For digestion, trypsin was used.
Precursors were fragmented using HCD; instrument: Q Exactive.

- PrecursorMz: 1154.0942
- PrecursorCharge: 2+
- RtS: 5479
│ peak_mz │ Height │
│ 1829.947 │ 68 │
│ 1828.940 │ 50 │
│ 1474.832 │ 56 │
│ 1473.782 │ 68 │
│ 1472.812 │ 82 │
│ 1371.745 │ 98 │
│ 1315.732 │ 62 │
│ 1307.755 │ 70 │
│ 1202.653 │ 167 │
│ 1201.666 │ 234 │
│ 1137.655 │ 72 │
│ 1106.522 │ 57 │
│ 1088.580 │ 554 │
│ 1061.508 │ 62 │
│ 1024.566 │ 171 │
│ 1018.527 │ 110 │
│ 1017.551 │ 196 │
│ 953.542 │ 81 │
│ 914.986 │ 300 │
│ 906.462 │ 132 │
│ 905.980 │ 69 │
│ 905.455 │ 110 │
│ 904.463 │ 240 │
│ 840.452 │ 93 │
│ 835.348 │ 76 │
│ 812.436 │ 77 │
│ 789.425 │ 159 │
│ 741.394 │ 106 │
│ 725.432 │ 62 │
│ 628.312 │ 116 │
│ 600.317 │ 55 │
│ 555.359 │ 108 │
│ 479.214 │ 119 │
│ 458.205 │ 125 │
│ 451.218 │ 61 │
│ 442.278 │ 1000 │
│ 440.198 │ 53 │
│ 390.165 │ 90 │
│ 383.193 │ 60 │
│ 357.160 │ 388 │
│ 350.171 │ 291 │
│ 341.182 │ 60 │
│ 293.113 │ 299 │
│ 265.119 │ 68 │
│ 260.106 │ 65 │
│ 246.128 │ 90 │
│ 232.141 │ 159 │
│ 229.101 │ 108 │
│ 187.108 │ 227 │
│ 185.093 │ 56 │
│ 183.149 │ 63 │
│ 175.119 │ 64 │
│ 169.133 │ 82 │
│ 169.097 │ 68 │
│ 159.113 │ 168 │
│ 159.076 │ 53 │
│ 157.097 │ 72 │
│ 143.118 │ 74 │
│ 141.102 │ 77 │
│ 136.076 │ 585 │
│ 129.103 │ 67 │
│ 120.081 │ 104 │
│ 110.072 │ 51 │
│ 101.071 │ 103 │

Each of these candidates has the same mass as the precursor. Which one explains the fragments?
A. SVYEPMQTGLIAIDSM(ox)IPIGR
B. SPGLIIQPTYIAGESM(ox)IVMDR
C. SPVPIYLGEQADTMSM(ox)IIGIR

A: SVYEPMQTGLIAIDSM(ox)IPIGR.

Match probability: 99%
Assigned peaks: y1 175.119, y2 232.141, y4 442.278, y5 555.359, y7 789.425, y8 904.463, y9 1017.551, y10 1088.580, y11 1201.666, y14 1472.812, y17^2+ 914.986, b2 187.108, b3 350.171, b4 479.214, b10 1106.522, y7-CH4SO 725.432, y8-CH4SO 840.452, y9-CH4SO 953.542, y17-H2O^2+ 905.980, y17-NH3^2+ 906.462, b2-H2O 169.097, a2 159.113, a4 451.218, TG internal 159.076, PM internal 229.101, MQ internal 260.106, YE-CO internal 265.119, YE internal 293.113, PMQ internal 357.160, YEP internal 390.165, PMQT internal 458.205, PMQTGL internal 628.312, Imm-Q 101.071, Imm-Y 136.076